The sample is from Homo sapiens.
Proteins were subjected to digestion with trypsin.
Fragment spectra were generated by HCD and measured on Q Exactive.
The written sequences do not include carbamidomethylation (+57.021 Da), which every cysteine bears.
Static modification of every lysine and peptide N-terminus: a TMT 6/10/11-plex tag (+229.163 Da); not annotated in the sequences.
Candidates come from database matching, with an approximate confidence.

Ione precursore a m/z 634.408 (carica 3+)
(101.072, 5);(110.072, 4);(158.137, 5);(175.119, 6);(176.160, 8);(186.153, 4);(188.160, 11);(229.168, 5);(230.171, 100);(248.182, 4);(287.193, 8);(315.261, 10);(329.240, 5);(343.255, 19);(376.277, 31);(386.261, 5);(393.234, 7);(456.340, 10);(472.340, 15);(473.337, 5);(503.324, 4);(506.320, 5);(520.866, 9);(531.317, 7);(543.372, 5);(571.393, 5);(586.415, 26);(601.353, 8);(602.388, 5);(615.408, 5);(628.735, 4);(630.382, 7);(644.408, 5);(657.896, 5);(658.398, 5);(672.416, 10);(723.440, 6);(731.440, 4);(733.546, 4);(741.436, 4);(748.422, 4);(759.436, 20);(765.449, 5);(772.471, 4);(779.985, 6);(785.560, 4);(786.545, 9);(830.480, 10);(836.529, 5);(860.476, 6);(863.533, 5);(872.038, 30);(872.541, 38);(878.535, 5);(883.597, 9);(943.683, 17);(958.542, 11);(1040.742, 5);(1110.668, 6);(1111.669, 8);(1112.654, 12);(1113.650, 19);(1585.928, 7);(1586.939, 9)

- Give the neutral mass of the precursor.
  1900.202 Da, which is the difference m/z − 1.00728 multiplied by 3.

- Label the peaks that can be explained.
  immonium Q (101.072), cleaved tag (230.171), a1 (315.261), b1 (343.255), y1 (376.277), b2 (456.340), y4++ (472.340), b3 (543.372), y7++ (615.408), p-NH3+++ (628.735), b4 (672.416), y9++ (723.440), b5-H2O (741.436), y10++ (779.985), b6 (830.480), b7 (958.542)

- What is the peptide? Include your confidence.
  LLSESAQPLKK (confident)

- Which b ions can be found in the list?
  b1, b2, b3, b4, b6 and b7.